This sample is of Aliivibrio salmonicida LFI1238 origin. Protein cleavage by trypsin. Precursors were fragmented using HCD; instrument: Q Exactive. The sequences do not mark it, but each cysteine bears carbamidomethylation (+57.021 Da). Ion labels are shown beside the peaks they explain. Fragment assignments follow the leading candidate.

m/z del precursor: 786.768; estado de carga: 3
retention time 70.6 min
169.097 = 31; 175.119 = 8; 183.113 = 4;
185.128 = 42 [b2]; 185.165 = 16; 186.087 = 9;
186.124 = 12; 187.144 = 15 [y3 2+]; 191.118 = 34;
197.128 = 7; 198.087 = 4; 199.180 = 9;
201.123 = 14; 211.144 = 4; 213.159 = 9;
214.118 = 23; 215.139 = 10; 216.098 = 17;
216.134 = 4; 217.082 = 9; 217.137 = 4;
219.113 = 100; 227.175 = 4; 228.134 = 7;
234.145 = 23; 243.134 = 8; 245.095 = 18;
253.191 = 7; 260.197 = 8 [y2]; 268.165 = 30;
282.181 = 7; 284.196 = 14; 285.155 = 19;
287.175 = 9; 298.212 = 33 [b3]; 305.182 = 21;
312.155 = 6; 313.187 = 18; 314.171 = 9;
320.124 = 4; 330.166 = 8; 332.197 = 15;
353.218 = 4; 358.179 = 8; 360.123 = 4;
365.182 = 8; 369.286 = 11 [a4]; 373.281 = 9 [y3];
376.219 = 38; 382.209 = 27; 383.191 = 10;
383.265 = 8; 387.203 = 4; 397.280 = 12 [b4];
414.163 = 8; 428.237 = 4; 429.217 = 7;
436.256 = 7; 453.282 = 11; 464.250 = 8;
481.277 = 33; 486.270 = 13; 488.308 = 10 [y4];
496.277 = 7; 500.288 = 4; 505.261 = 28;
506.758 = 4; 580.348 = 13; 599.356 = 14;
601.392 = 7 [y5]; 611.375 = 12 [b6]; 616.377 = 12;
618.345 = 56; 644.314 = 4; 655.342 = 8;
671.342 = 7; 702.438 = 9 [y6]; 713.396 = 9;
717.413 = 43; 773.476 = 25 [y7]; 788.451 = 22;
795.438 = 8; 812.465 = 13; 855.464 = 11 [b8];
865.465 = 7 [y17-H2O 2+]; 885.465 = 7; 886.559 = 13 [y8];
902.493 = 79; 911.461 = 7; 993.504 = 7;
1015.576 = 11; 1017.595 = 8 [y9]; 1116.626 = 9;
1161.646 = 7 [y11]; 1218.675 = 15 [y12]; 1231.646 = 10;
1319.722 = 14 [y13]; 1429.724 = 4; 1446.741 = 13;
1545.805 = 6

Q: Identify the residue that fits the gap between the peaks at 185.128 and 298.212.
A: Here the gap is 113.084, a match for leucine or isoleucine (L/I) with its residue mass of 113.084.

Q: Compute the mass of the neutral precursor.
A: Multiplying (m/z − 1.00728) by 3 gives a neutral mass of 2357.282 Da.

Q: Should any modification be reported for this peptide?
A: Yes; oxidation on M8.

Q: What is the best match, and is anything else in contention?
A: IALVVDPM[+15.9949]LATGGSMIATLDLLK
Est. probability: 90%
Another precursor seems to contribute: FALPAVNVVNTDTINAVLEAASK (3+), giving 219.113 [b2], 234.145 [y2], 305.182 [y3], 332.197 [b3], 376.219 [y4], 500.288 [b5], 505.261 [y5], 599.356 [b6], 618.345 [y6], 713.396 [b7], 717.413 [y7], 788.451 [y8], 812.465 [b8], 902.493 [y9], 1015.576 [y10], 1116.626 [y11], 1231.646 [y12], 1446.741 [y14], 1545.805 [y15]